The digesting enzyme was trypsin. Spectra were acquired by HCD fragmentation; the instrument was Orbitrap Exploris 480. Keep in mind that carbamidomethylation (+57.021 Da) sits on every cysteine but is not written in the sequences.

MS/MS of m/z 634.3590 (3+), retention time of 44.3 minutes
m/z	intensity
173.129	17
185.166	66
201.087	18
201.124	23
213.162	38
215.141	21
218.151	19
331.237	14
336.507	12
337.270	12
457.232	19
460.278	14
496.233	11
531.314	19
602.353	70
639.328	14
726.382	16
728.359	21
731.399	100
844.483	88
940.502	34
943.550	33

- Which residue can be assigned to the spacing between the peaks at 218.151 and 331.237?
  The gap amounts to 113.086; the matching residue is leucine or isoleucine (L/I) at residue mass 113.084.

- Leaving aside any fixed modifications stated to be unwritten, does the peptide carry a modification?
  Nope.

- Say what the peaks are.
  {"y2": 218.151, "y3": 331.237, "y4": 460.278, "y5": 531.314, "y6": 602.353, "y7": 731.399, "y8": 844.483, "y9": 943.550, "b2": 213.162, "b4": 457.232, "y2-NH3": 201.124, "b9-H2O": 940.502, "a2": 185.166, "int(EA)": 201.087, "int(LT)": 215.141}

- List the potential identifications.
  IVEDLSSLTVLEAAELAK
Confidence: 99%
Other possibilities: nothing close